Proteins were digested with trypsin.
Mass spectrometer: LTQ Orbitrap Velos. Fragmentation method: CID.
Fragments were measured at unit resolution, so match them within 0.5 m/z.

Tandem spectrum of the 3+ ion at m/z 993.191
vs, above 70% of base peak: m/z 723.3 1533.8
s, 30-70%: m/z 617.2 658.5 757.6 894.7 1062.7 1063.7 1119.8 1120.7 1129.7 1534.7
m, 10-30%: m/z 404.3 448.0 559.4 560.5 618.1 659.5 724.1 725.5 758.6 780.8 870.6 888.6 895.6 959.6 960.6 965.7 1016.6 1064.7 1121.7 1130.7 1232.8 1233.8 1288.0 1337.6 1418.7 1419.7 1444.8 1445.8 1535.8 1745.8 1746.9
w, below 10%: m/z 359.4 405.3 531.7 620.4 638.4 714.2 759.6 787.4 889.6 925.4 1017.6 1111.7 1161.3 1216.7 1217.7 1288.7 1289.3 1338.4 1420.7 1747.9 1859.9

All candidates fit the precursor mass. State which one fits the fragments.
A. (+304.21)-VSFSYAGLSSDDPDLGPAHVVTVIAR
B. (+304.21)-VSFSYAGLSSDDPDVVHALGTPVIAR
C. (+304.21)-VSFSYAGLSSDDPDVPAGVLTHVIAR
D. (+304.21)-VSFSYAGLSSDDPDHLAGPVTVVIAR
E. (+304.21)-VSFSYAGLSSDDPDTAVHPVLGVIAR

Option A.

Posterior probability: 99%
Fragment assignments:
359.4 y3+
559.4 y5+
658.5 y6+
757.6 y7+
894.7 y8+
448.0 y8++
965.7 y9+
1062.7 y10+
1119.8 y11+
560.5 y11++
1232.8 y12+
1444.8 y14+
723.3 y14++
925.4 y18++
1288.0 y25++
404.3 b1+
638.4 b3+
725.5 b4+
888.6 b5+
959.6 b6+
1016.6 b7+
1129.7 b8+
1216.7 b9+
1418.7 b11+
1533.8 b12+
1745.8 b14+
620.4 b3-H2O+
870.6 b5-H2O+
617.2 y18+++ or y12++
780.8 y15++ or y23+++
659.5 y6+ iso1
758.6 y7+ iso1
889.6 b5+ iso1
895.6 y8+ iso1
960.6 b6+ iso1
1017.6 b7+ iso1
1063.7 y10+ iso1
1120.7 y11+ iso1
1130.7 b8+ iso1
1217.7 b9+ iso1
1233.8 y12+ iso1
1419.7 b11+ iso1
1445.8 y14+ iso1
1534.7 b12+ iso1
1746.9 b14+ iso1